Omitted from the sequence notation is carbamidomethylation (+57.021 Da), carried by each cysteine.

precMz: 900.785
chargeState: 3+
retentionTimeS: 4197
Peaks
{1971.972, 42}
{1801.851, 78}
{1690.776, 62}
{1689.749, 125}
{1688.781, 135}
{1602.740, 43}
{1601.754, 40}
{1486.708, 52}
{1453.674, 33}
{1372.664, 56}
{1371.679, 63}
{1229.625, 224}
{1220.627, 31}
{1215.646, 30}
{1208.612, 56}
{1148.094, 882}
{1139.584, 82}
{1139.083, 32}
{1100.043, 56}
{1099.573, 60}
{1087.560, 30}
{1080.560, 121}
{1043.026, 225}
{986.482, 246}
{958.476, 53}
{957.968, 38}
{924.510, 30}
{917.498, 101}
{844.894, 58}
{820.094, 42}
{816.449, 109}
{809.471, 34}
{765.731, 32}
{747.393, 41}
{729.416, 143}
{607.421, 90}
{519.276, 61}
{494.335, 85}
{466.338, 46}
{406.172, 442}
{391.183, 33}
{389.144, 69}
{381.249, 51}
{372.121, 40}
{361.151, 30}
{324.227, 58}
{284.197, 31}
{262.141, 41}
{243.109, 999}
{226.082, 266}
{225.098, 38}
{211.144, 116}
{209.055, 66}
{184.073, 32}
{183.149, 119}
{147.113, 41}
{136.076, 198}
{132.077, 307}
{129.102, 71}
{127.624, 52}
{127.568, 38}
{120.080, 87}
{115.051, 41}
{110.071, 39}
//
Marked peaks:
147.11: y(1)+
262.14: y(2)+
391.18: y(3)+
519.28: y(4)+
729.42: y(6)+
816.45: y(7)+
917.50: y(8)+
1080.56: y(9)+
1208.61: y(10)+
1371.68: y(11)+
1486.71: y(12)+
1688.78: y(14)+
844.89: y(14)++
1801.85: y(15)+
957.97: y(16)++
986.48: y(17)++
1043.03: y(18)++
1099.57: y(19)++
1148.09: y(20)++
765.73: y(20)+++
1229.63: y(21)++
243.11: b(2)+
406.17: b(3)+
129.10: y(1)-H2O+
1139.08: y(20)-H2O++
1139.58: y(20)-NH3++
1220.63: y(21)-H2O++
225.10: b(2)-H2O+
226.08: b(2)-NH3+
389.14: b(3)-NH3+
183.15: int. PI-CO
211.14: int. PI
284.20: int. ILG
324.23: int. PIL
381.25: int. PILG
494.34: int. PILGL
607.42: int. PILGLL
136.08: Imm-Y
958.48: y(16)++ M+1
What it could be:
1. NQYPILGLLSDDYQYTSPIKEDK (0.99)
Chemical formula: C122H186N28O41; Bond coverage: 19 of 22; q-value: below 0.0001; Residues the ladder does not order: N1-Q2, S10-D11, P18-I19

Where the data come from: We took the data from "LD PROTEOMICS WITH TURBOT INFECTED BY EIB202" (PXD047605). The biological source of the sample is Scophthalmus maximus. Conditions of this sample: material: liver lipid droplets; time: 48 hours post-injection; treatment: PBS injection (control). Proteolysis: trypsin. The spectra come from Q Exactive HF, and fragmentation was by HCD.